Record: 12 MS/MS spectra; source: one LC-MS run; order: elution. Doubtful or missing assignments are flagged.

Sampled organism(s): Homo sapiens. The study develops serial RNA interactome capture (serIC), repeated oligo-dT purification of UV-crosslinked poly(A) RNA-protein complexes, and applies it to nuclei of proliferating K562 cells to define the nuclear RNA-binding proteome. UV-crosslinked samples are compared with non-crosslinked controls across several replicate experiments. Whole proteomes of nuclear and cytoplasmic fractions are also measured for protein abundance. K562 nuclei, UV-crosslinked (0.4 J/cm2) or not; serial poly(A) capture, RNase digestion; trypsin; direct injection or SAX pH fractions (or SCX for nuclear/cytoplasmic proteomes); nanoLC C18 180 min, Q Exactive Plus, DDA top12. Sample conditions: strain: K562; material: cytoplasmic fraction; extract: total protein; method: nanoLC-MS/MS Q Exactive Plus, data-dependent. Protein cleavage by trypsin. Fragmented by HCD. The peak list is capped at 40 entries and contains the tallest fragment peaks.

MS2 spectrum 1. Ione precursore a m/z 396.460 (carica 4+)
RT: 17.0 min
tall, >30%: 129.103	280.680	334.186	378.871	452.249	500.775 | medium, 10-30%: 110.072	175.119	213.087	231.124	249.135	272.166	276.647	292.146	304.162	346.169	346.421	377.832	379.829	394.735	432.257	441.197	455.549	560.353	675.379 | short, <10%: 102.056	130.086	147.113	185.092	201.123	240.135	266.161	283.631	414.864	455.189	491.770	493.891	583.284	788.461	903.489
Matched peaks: 175.12 y1+, 304.16 y2+, 432.26 y3+, 560.35 y4+, 280.68 y4++, 675.38 y5+, 788.46 y6+, 394.74 y6++, 903.49 y7+, 452.25 y7++, 500.78 y8++, 334.19 y8+++, 266.16 b2+, 583.28 b5+, 292.15 b5++, 272.17 y4-NH3++, 491.77 y8-H2O++, 249.14 b2-NH3+, 283.63 b5-NH3++, 185.09 int DP-CO, 213.09 int DP, 441.20 int DPDI, 455.19 int HTTD, 102.06 immonium E, 110.07 immonium H
Candidate: KHTTDPDIDKKER
Match confidence: 99%

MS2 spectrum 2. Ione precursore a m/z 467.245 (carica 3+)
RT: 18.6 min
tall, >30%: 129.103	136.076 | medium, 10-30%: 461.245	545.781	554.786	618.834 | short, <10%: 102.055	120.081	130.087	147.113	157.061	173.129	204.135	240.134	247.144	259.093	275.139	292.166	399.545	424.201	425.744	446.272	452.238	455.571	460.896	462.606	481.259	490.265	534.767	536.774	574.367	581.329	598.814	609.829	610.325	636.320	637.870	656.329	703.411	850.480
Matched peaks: 147.11 y1+, 204.14 y2+, 446.27 y4+, 574.37 y5+, 703.41 y6+, 850.48 y7+, 425.74 y7++, 490.27 y8++, 554.79 y9++, 618.83 y10++, 292.17 b2+, 129.10 y1-H2O+, 130.09 y1-NH3+, 481.26 y8-H2O++, 545.78 y9-H2O++, 609.83 y10-H2O++, 610.33 y10-NH3++, 275.14 b2-NH3+, 461.25 precursor-H2O+++, 259.09 int EE, 102.06 immonium E, 120.08 immonium F, 136.08 immonium Y
Candidate: YKEEFEKNKGK
Match confidence: 99%

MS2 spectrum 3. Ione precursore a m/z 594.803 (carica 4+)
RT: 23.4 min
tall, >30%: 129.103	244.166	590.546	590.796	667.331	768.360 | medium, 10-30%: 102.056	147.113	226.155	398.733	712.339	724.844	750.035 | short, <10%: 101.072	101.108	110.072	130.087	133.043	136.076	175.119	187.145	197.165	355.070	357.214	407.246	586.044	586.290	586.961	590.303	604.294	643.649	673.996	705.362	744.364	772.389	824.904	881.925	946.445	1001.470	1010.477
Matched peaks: 147.11 y1+, 244.17 y2+, 705.36 y6+, 667.33 y12++, 724.84 y13++, 768.36 y14++, 824.90 y15++, 881.93 y16++, 946.45 y17++, 712.34 y19+++, 750.04 y20+++, 357.21 b3+, 772.39 b14++, 586.96 b16+++, 1010.48 b18++, 129.10 y1-H2O+, 130.09 y1-NH3+, 226.16 y2-H2O+, 1001.47 b18-H2O++, 101.11 a1+, 590.30 precursor-H2O++++, 590.55 precursor-NH3++++, 101.07 immonium Q, 102.06 immonium E, 133.04 immonium C(cam), 590.80 precursor-NH3++++ M+1
Candidate: KLDKENLSDERASGQSC[Carbamidomethyl]TLPK
Match confidence: 99%

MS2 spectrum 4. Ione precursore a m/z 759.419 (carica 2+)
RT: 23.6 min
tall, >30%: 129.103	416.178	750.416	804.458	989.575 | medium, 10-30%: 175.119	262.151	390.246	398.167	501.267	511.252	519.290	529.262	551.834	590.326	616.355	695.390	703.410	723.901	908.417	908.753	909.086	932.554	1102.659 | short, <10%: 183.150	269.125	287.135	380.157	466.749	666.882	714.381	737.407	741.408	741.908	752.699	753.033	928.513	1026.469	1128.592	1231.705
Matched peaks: 175.12 y1+, 262.15 y2+, 390.25 y3+, 519.29 y4+, 590.33 y5+, 703.41 y6+, 804.46 y7+, 932.55 y8+, 989.58 y9+, 1102.66 y10+, 551.83 y10++, 1231.71 y11+, 616.36 y11++, 666.88 y12++, 695.39 y13++, 723.90 y14++, 287.14 b4+, 416.18 b5+, 529.26 b6+, 714.38 b8+, 928.51 b10+, 1128.59 b12+, 269.13 b4-H2O+, 398.17 b5-H2O+, 511.25 b6-H2O+, 501.27 a6+, 750.42 precursor-H2O++
Candidate: AGGTEIGKTLAEKSR
Match confidence: 99%

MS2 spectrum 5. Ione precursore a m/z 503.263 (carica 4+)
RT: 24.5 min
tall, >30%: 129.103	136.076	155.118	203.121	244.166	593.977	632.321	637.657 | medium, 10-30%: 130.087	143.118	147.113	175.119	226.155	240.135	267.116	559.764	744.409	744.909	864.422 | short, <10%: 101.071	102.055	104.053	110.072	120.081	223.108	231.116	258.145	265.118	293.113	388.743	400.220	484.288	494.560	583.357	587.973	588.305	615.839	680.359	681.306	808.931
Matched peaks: 147.11 y1+, 615.84 y10++, 680.36 y11++, 744.41 y12++, 808.93 y13++, 593.98 y14+++, 637.66 y15+++, 231.12 b2+, 129.10 y1-H2O+, 130.09 y1-NH3+, 258.15 y2-H2O+, 203.12 a2+, 101.07 immonium Q, 102.06 immonium E, 104.05 immonium M, 136.08 immonium Y, 744.91 y12++ M+1
Candidate: VMYEKEAKQQEEKIEK
Match confidence: 90%

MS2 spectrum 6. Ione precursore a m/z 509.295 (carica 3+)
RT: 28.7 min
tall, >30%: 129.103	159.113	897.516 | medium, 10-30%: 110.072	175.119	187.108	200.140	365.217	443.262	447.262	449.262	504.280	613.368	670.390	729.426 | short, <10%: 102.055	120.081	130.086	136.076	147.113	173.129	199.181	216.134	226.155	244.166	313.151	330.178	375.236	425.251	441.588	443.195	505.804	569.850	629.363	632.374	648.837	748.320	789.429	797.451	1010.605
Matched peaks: 175.12 y1+, 375.24 y3+, 504.28 y4+, 632.37 y5+, 729.43 y6+, 365.22 y6++, 897.52 y8+, 449.26 y8++, 1010.61 y9+, 505.80 y9++, 569.85 y10++, 613.37 y11++, 670.39 y12++, 447.26 y12+++, 187.11 b2+, 629.36 b6+, 797.45 b8+, 159.11 a2+, 216.13 int SK, 226.16 int PK, 330.18 int NSK, 443.26 int NSKI, 102.06 immonium E
Candidate: SVNSKIPAPKESLR
Match confidence: 99%

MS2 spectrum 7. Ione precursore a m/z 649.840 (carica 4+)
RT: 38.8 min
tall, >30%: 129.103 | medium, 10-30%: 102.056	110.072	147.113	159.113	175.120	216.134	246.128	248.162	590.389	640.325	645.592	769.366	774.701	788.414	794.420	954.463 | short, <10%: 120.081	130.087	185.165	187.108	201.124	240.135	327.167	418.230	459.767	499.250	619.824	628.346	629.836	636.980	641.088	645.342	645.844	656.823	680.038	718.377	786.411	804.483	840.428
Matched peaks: 147.11 y1+, 248.16 y2+, 590.39 y5+, 804.48 y7+, 459.77 y8++, 629.84 y12++, 680.04 y19+++, 718.38 y20+++, 794.42 y22+++, 216.13 b2+, 954.46 b18++, 129.10 y1-H2O+, 130.09 y1-NH3+, 327.17 b3-H2O+, 640.33 b6-H2O+, 645.34 precursor-H2O++++, 645.59 precursor-NH3++++, 159.11 int VS-CO, 187.11 int VS, 201.12 int VT, 102.06 immonium E, 110.07 immonium H, 645.84 precursor-NH3++++ M+1
Candidate: SKEVDVSKQLHSGGPENDVTKITK
Match confidence: 90%

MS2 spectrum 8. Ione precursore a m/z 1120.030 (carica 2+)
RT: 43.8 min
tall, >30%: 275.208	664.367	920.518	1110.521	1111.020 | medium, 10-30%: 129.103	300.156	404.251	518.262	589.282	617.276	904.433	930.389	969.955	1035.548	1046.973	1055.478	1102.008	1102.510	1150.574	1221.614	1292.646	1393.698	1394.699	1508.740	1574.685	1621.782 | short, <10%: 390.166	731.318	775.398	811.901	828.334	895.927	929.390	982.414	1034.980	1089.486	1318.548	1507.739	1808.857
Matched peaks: 275.21 y2+, 404.25 y3+, 664.37 y5+, 920.52 y7+, 1035.55 y8+, 1150.57 y9+, 1221.61 y10+, 1292.65 y11+, 1393.70 y12+, 1507.74 y13+, 1621.78 y14+, 904.43 y15++, 969.96 y16++, 300.16 b3+, 617.28 b5+, 731.32 b6+, 1318.55 b12+, 1574.69 b14+, 129.10 y1-H2O+, 775.40 y6-NH3+, 895.93 y15-NH3++, 828.33 b7-NH3+, 929.39 b8-NH3+, 589.28 a5+, 1110.52 precursor-H2O++, 1111.02 precursor-NH3++, 390.17 int PYE, 518.26 int PYEK, 930.39 b8-NH3+ M+1, 1394.70 y12+ M+1, 1508.74 y13+ M+1
Candidate: LGEMWNNTAADDKQPYEKK via the M+1 peak
Match confidence: 90%

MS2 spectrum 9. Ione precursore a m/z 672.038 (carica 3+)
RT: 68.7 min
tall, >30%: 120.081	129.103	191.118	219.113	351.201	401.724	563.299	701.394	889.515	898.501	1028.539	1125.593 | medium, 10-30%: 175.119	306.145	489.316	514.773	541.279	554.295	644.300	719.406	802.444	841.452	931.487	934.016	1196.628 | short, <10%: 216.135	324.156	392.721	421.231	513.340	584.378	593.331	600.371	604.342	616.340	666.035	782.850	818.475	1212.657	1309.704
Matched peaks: 175.12 y1+, 489.32 y4+, 604.34 y5+, 701.39 y6+, 351.20 y6++, 802.44 y7+, 401.72 y7++, 931.49 y8+, 1028.54 y9+, 514.77 y9++, 1125.59 y10+, 563.30 y10++, 1196.63 y11+, 1309.70 y12+, 719.41 y13++, 898.50 y17++, 934.02 y18++, 219.11 b2+, 306.15 b3+, 818.48 b8+, 889.52 b9+, 1212.66 b12+, 392.72 y7-H2O++, 554.30 y10-H2O++, 191.12 a2+, 666.04 precursor-H2O+++, 216.14 int SK, 324.16 int PPE, 120.08 immonium F
Candidate: FASASIKIAPPETPDSKVR
Match confidence: 99%

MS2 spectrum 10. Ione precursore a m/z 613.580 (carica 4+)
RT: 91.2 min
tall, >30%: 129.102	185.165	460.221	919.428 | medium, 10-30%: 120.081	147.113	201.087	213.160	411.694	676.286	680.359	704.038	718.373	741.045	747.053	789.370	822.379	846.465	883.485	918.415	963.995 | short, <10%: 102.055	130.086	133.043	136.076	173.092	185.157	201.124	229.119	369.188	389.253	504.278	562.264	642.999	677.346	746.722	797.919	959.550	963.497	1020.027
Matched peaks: 147.11 y1+, 389.25 y3+, 504.28 y4+, 718.37 y6+, 846.47 y7+, 959.55 y8+, 883.49 y15++, 963.50 y16++, 1020.03 y17++, 680.36 y17+++, 704.04 y18+++, 747.05 y19+++, 213.16 b2+, 129.10 y1-H2O+, 130.09 y1-NH3+, 185.17 a2+, 173.09 int EA-CO, 201.09 int EA, 201.12 int VE-CO, 229.12 int VE, 102.06 immonium E, 133.04 immonium C(cam)
Candidate: LVEALC[Carbamidomethyl]AEHQ[Deamidated]INLIKVDDNKK
Match confidence: 50%
Other contenders: LVEALC[Carbamidomethyl]AEHQIN[Deamidated]LIKVDDNKK, probability 45%
The peaks do not settle the modification site.

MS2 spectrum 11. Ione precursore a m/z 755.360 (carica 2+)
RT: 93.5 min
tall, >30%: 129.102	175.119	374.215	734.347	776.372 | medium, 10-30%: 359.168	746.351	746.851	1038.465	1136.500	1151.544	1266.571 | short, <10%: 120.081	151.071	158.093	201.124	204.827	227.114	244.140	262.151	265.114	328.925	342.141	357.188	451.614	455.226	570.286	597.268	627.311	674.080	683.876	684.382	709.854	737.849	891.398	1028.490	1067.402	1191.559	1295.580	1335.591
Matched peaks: 175.12 y1+, 374.22 y4+, 776.37 y7+, 891.40 y8+, 1038.47 y9+, 1151.54 y10+, 1266.57 y11+, 244.14 b2+, 359.17 b3+, 734.35 b6+, 1136.50 b9+, 597.27 b10++, 1335.59 b12+, 158.09 y1-NH3+, 357.19 y4-NH3+, 227.11 b2-NH3+, 342.14 b3-NH3+, 455.23 b4-NH3+, 746.35 precursor-H2O++, 746.85 precursor-NH3++, 120.08 immonium F
Candidate: SRDIFDC[Carbamidomethyl]LEGAAR
Match confidence: 99%

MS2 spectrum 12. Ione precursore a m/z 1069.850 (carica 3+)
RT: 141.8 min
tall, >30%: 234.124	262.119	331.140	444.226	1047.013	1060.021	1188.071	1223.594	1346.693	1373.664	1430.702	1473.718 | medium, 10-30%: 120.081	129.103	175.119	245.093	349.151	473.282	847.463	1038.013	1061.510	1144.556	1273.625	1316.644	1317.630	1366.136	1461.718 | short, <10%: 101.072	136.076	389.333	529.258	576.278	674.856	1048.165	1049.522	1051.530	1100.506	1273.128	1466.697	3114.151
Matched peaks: 175.12 y1+, 473.28 y4+, 847.46 y8+, 1049.52 y10+, 1346.69 y13+, 1461.72 y14+, 1144.56 y21++, 1188.07 y22++, 1223.59 y23++, 1273.13 y24++, 1316.64 y25++, 1373.66 y26++, 1473.72 y28++, 262.12 b2+, 349.15 b3+, 576.28 b5+, 245.09 b2-NH3+, 331.14 b3-H2O+, 444.23 b4-H2O+, 234.12 a2+, 101.07 immonium Q, 120.08 immonium F, 136.08 immonium Y, 1273.63 y24++ M+1
Candidate: NFSINSVASTYSEFAKDPSLSDSSTVGLQR
Match confidence: 90%